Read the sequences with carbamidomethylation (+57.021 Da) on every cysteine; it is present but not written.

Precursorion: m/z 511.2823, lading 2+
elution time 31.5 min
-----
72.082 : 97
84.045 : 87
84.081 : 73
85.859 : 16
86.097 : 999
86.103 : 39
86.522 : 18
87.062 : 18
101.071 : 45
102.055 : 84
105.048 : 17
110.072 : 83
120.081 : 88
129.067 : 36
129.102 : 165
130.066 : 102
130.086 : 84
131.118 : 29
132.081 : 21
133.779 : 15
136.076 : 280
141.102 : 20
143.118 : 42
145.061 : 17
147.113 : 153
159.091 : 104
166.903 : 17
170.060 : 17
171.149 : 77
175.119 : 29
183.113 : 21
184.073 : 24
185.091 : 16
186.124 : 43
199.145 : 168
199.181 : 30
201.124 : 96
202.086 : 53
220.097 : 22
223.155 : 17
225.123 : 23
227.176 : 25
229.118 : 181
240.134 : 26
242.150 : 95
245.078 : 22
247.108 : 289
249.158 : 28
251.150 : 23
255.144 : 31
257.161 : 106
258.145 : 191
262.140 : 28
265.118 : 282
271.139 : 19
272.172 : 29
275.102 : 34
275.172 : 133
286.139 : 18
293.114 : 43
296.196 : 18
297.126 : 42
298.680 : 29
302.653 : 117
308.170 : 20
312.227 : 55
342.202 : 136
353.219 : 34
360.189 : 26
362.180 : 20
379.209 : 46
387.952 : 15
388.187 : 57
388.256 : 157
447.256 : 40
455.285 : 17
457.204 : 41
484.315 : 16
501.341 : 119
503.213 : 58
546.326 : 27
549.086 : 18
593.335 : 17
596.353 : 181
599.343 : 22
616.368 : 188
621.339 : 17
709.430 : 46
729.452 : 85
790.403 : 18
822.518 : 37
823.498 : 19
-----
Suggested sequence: EYLDILQK
Certainty: 0.99
Calculated monoisotopic mass: 1020.5492 Da
Precursor mass error: +0.9 ppm
Share of listed intensity explained: 60%
Bonds covered: 6 of 7
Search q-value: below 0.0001
Protein: 14-3-3 protein zeta:delta (EmuJ_001060100, A0A068YL65)
Protein positions: 95-102
Species: Echinococcus multilocularis
Measured neutral mass: 1020.550 Da
What each peak is:
84.05 immonium E-H2O
84.08 immonium K-NH3
86.10 immonium L/I
101.07 immonium Q
102.06 a(1)
129.10 y(1)-H2O
130.09 y(1)-NH3
136.08 immonium Y
147.11 y(1)
199.18 internal IL-CO
201.12 internal LD-CO
227.18 internal IL
229.12 internal LD
242.15 internal LQ
257.16 y(2)-H2O
258.15 y(2)-NH3
265.12 a(2)
275.10 b(2)-H2O
275.17 y(2)
293.11 b(2)
342.20 internal LDI
388.19 b(3)-H2O
388.26 y(3)
455.29 internal LDIL
484.32 y(4)-NH3
501.34 y(4)
503.21 b(4)-H2O
599.34 y(5)-NH3
616.37 y(5)
729.45 y(6)

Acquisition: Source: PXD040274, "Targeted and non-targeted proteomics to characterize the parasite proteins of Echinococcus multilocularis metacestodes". The sample was taken from Echinococcus multilocularis. The sample: material: metacestode vesicle tissue; method: nanoLC C18, Q Exactive, data-dependent label-free. Proteolysis was carried out with trypsin. Fragmentation was carried out by HCD.